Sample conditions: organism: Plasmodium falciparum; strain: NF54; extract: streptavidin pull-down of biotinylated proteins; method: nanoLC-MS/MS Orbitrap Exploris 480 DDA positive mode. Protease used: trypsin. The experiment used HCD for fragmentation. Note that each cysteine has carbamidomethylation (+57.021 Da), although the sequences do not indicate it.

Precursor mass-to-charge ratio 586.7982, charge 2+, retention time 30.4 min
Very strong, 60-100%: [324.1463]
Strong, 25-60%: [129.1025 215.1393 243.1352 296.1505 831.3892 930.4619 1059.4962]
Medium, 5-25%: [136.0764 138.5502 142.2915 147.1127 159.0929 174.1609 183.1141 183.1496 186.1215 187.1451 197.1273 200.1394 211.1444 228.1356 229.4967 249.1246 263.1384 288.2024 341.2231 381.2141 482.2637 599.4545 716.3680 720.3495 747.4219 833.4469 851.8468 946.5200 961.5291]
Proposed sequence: IEVDSFTSFK
Confidence in the match: confident
Next best: none
Modifications: none | Calculated monoisotopic mass: 1171.5761 Da | Matched intensity: 38% | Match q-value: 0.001
Fragment matches: {"y1+": 147.1127, "y3+": 381.2141, "y4+": 482.2637, "y6+": 716.3680, "y7+": 831.3892, "y8+": 930.4619, "y9+": 1059.4962, "b2+": 243.1352, "y1-H2O+": 129.1025, "a2+": 215.1393}